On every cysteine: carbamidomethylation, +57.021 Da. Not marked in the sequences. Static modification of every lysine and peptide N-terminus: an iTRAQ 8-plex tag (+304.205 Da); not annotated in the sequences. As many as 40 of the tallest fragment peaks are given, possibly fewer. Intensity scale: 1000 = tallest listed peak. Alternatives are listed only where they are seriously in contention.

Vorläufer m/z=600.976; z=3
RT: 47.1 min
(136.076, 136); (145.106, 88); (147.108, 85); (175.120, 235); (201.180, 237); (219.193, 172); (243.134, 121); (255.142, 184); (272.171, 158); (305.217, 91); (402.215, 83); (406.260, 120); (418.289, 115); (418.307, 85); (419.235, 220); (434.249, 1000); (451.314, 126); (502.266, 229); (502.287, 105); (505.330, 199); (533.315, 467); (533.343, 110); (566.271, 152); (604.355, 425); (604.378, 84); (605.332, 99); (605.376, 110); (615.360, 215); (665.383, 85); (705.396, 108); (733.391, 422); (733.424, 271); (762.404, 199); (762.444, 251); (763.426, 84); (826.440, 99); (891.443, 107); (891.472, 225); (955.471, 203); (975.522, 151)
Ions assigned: y1 = 175.120, internal EL = 243.134, y2-17 = 255.142, y2 = 272.171, y3-17 = 402.215, a1 = 406.260, y3 = 419.235, b1 = 434.249, a2 = 505.330, b2 = 533.315, y4 = 566.271, b3 = 604.355, y5-64 = 615.360, b4 = 733.391, y6 = 826.440, y7 = 955.471, b6 = 975.522
Proposed sequence: EVAELEFLM(ox)FPR 99%
Modified residues: oxidation on M9 | Monoisotopic mass: 1799.9435 Da | Explained intensity: 58% | Bond coverage: 10 of 11 | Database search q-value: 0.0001 | Protein match: glycine--tRNA ligase (Ahy_A04g017085, A0A445D9W9) | Taxon: Arachis hypogaea | Precursor neutral mass: 1799.906 Da

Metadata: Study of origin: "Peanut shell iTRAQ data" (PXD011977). Material from Arachis hypogaea was analysed. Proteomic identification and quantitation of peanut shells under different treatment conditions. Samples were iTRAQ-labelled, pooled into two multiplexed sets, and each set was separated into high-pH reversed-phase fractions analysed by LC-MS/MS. Experimental condition: run type: fraction series; material: shell; extract: high-pH reversed-phase peptide fraction; itraq channels: mixed treatment conditions. The proteins underwent trypsin digestion. The spectra were recorded on TripleTOF 5600.